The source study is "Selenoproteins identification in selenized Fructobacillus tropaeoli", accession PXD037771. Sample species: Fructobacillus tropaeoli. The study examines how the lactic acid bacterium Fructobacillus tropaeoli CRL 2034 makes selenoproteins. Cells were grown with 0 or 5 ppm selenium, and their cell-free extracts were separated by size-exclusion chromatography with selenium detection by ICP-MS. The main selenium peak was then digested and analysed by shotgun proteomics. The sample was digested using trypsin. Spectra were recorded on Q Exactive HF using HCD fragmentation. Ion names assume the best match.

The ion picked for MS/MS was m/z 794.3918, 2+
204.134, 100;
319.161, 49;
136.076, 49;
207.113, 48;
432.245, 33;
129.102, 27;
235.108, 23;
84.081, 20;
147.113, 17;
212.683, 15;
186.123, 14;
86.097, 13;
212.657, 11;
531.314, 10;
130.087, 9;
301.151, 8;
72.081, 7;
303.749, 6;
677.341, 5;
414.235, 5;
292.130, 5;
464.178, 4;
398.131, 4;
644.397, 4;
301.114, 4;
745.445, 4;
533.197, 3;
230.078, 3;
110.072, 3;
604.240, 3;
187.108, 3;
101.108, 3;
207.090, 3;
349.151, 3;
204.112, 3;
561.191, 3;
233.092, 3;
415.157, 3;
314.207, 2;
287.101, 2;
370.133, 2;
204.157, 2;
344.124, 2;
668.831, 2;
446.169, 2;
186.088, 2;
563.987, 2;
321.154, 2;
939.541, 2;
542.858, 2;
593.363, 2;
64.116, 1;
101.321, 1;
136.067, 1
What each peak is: y1 +K 147.113, y2 +G 204.134, y3 +D 319.161, y4 +I 432.245, y5 +V 531.314, y6 +L 644.397, y7 +T 745.445, y14++ 677.341, b2 +YA 235.108, b3 +G 292.130, b4 +G 349.151, b5 +D 464.178, y1-H2O 129.102, y1-NH3 130.087, y2-H2O 186.123, y2-NH3 187.108, y3-H2O 301.151, y4-H2O 414.235, y14-NH3++ 668.831, b5-H2O 446.169, b6-NH3 561.191, a2 207.113, a4 321.154, internal NA 186.088, internal DN 230.078, internal GDN 287.101, internal DNA 301.114, internal TLV 314.207, imm. V 72.081, imm. K-NH3 84.081, imm. L/I 86.097, imm. K 101.108, imm. H 110.072, imm. Y 136.076
Top hit: YAGGDNAGHTLVIDGK (confident)
Mods: none
Mass error: +0.1 ppm
Intensity explained: 87%
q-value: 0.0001
Species: Fructobacillus tropaeoli
Neutral mass: 1586.769 Da
Order not fixed by the main ion series: Y1-A2, N6-H9